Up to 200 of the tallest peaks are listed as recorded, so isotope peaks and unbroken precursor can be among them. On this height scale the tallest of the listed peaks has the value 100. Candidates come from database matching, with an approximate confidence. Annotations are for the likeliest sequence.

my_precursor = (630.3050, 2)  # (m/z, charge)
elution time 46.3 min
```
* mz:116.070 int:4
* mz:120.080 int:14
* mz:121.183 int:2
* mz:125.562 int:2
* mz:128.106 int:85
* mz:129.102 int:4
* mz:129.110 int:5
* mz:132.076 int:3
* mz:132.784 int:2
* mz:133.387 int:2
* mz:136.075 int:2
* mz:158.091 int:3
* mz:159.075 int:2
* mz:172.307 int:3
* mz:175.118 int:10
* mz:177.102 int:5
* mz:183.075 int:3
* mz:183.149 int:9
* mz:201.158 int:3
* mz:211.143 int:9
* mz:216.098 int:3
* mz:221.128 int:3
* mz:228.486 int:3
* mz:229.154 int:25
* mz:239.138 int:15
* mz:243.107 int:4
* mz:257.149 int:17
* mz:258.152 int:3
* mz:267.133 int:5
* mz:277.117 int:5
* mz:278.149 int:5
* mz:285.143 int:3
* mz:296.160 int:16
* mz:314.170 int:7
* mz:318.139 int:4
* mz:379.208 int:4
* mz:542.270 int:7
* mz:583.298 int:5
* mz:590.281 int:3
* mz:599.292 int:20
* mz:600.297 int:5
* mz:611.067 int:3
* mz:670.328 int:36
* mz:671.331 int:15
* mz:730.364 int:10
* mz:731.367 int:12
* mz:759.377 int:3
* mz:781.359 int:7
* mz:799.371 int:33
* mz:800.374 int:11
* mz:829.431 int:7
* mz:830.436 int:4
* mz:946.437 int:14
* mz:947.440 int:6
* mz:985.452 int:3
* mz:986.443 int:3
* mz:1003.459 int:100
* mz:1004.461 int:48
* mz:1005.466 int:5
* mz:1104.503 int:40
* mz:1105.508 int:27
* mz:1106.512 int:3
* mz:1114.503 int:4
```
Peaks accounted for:
y1 +R: 175.118
y3 +GF: 379.208
y4 +Y: 542.270
y5 +G: 599.292
y6 +A: 670.328
y7 +E: 799.371
y8 +F: 946.437
y9 +G: 1003.459
y10 +T: 1104.503
b2 +(+42.01)-IT: 257.149
b3 +G: 314.170
b5 +FE: 590.281
y1-NH3: 158.091
y7-H2O: 781.359
y9-H2O: 985.452
y9-NH3: 986.443
b2-H2O: 239.138
b3-H2O: 296.160
a1: 128.106
a2: 229.154
internal TG: 159.075
internal FE: 277.117
imm F: 120.080
imm Y: 136.075
a1 isotope: 129.110
b2 isotope: 258.152
y5 isotope: 600.297
y6 isotope: 671.331
y7 isotope: 800.374
y8 isotope: 947.440
y9 isotope: 1004.461
y9 2nd isotope: 1005.466
y10 isotope: 1105.508
y10 2nd isotope: 1106.512
Rank 1: (+42.01)-ITGFEAGYGFR
Chance of being right: 75%
Measured neutral mass: 1258.595 Da

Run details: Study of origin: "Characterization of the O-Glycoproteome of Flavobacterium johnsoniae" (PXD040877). The sample analysed here came from Flavobacterium johnsoniae UW101. Sample details: strain: UW101; extract: SDS-PAGE gel bands, trypsin digest. Protease used: trypsin. MS used: Orbitrap Fusion Lumos.